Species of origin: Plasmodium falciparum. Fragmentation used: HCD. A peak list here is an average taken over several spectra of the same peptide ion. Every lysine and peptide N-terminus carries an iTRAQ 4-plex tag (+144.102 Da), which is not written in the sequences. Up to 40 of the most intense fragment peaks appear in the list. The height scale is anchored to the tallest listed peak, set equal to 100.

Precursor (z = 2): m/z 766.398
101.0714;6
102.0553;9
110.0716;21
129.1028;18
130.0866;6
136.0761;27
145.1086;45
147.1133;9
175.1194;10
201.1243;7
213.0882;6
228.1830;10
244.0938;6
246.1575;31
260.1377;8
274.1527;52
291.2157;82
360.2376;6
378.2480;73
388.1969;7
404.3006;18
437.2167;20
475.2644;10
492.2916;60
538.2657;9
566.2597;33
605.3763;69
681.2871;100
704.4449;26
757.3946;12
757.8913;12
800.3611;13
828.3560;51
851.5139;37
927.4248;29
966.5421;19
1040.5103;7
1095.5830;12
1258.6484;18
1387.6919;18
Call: EYEDFVLNSK
Posterior probability: 99%
Other possibilities: none
Modifications: only the fixed ones | Formula: C64[13C]6H106N14[15N]2O22 | Intensity explained: 85% | Cleavages seen: 9 of 9 | Residues the ladder does not order: none
Fragment ions:
101.0714;6 none
102.0553;9 Imm-E
110.0716;21 none
129.1028;18 none
130.0866;6 none
136.0761;27 Imm-Y
145.1086;45 tag ion
147.1133;9 none
175.1194;10 none
201.1243;7 none
213.0882;6 none
228.1830;10 none
244.0938;6 none
246.1575;31 a1
260.1377;8 none
274.1527;52 b1
291.2157;82 y1
360.2376;6 y2-H2O
378.2480;73 y2
388.1969;7 none
404.3006;18 none
437.2167;20 b2
475.2644;10 y3-NH3
492.2916;60 y3
538.2657;9 a3
566.2597;33 b3
605.3763;69 y4
681.2871;100 b4
704.4449;26 y5
757.3946;12 precursor-H2O 2+
757.8913;12 precursor-NH3 2+
800.3611;13 a5
828.3560;51 b5
851.5139;37 y6
927.4248;29 b6
966.5421;19 y7
1040.5103;7 b7
1095.5830;12 y8
1258.6484;18 y9
1387.6919;18 none